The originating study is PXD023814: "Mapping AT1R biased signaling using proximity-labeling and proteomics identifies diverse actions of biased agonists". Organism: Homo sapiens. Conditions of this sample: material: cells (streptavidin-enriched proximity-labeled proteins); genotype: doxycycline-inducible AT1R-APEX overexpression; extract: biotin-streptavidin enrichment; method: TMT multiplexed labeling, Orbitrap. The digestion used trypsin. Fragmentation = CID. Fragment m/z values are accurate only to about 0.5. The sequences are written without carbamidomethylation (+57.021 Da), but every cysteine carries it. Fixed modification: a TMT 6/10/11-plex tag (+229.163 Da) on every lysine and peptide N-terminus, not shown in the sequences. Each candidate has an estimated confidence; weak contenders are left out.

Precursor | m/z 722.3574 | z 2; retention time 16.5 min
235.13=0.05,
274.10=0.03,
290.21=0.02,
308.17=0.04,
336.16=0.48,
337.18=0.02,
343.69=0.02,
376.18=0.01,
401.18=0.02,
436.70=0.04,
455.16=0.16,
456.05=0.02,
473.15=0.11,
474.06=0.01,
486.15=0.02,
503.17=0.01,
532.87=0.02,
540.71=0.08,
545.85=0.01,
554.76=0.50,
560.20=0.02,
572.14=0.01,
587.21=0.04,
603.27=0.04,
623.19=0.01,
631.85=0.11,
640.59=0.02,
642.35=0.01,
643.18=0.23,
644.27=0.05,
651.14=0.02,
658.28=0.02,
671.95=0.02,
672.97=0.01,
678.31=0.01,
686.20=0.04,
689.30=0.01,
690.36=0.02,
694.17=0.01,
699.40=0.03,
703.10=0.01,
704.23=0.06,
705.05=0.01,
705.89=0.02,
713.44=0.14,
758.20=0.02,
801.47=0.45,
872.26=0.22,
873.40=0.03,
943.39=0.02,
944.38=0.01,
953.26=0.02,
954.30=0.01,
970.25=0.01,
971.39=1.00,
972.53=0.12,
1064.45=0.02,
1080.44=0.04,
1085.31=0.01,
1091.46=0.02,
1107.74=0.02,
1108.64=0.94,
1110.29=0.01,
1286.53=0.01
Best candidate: ENNVDAVHPGY
Est. probability: 99%
Modifications: only the fixed ones
Chemical formula: C60[13C]4H95N16[15N]O21
Monoisotopic mass: 1442.6993 Da
Precursor error: +0.7 ppm
Matched intensity: 84%
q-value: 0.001
Protein: Pyruvate carboxylase, mitochondrial (PC, P11498)
Organism: Homo sapiens
Residues whose order the peaks leave open: E1-N2, V7-H8
Fragment assignments:
336.16 → y3
455.16 → b2-H2O or y4-H2O
473.15 → y4 or b2
554.76 → b8(2+)
587.21 → b3
603.27 → b9(2+)
631.85 → b10(2+)
643.18 → y6
644.27 → y6 13C
686.20 → b4
713.44 → p-H2O(2+)
801.47 → b5
872.26 → b6
873.40 → b6 13C
943.39 → a7
971.39 → y9
972.53 → y9 13C
1080.44 → a8
1108.64 → b8